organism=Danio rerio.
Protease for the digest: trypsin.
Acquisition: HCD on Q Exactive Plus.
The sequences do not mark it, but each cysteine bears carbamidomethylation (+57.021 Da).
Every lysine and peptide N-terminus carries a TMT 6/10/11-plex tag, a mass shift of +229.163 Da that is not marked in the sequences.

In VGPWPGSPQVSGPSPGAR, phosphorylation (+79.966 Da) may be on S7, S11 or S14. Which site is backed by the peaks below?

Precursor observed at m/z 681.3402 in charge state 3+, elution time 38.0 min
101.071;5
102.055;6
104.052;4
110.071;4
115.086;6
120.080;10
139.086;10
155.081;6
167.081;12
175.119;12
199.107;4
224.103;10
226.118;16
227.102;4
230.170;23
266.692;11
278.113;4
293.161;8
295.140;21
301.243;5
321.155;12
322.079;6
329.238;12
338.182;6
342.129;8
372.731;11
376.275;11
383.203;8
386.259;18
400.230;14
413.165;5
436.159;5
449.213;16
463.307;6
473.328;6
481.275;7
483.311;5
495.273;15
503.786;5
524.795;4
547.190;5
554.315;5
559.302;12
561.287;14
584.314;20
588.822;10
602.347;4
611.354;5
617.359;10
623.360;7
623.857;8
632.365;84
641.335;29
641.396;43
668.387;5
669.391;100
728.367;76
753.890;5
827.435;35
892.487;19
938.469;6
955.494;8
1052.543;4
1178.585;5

The modified site is S7, giving VGPWPGS(ph)PQVSGPSPGAR. Take y(8) at 728.367, y(9) at 827.435 and y(10) at 955.494: this evidence fits S7 and not S11. The signal assigned to y(7) at 641.335, y(8) at 728.367 and y(9) at 827.435 is compatible with S7 and not with S14.

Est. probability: 0.99
Ions assigned: imm(Q) 101.07; int(GP) 155.08; y(1) 175.12; int(PQ) 226.12; cleaved tag 230.17; a(1) 301.24; int(PGS(ph)) 322.08; b(1) 329.24; y(4)-NH3 383.20; b(2) 386.26; y(4) 400.23; b(3) 483.31; int(PGS(ph)PQ) 547.19; y(12)-H3PO4++ 561.29; y(6) 584.31; y(7) 641.34; a(4) 641.40; b(4) 669.39; y(8) 728.37; y(9) 827.44; b(7)-H3PO4 892.49; y(10)-NH3 938.47; y(10) 955.49; y(11) 1052.54; y(13)-H3PO4 1178.59